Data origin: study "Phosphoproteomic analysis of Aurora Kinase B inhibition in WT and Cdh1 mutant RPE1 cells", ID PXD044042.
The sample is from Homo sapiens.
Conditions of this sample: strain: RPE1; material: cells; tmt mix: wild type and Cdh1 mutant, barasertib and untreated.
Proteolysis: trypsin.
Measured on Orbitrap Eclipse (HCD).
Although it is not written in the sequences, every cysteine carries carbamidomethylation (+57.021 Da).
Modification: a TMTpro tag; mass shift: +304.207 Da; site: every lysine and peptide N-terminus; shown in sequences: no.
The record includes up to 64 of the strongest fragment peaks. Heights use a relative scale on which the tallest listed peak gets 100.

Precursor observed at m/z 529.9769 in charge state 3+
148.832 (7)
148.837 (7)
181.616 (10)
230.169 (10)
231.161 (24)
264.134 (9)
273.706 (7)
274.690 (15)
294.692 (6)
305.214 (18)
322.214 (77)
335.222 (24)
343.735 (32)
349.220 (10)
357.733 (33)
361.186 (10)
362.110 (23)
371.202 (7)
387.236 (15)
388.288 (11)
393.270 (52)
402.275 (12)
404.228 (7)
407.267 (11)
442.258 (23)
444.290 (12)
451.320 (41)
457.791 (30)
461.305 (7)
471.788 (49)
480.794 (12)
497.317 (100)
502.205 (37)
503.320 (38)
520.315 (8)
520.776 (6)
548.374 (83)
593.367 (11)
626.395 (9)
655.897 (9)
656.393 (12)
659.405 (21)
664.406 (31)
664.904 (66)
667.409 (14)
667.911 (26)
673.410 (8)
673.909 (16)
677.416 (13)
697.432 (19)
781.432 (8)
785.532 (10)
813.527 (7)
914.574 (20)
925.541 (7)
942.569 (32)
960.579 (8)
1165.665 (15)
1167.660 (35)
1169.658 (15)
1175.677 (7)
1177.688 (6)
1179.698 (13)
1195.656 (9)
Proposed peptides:
1) RIS[Phospho]AVEPK (prob. 99%)
Share of listed intensity explained: 41%
Bond coverage: 5 of 7
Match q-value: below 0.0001
Taxon: Homo sapiens
Observed mass: 1586.909 Da
Assignments:
b1++ 231.161
y2++ 274.690
whole tag 305.214
b3-H3PO4++ 322.214
b4-H3PO4++ 357.733
b3++ 371.202
b5-H3PO4++ 407.267
y1 451.320
b6-H3PO4++ 471.788
prec-H3PO4+++ 497.317
b7-H3PO4++ 520.315
b6++ 520.776
y2 548.374
y3-H2O 659.405
y3 677.416
b5-H3PO4 813.527
b6-H3PO4 942.569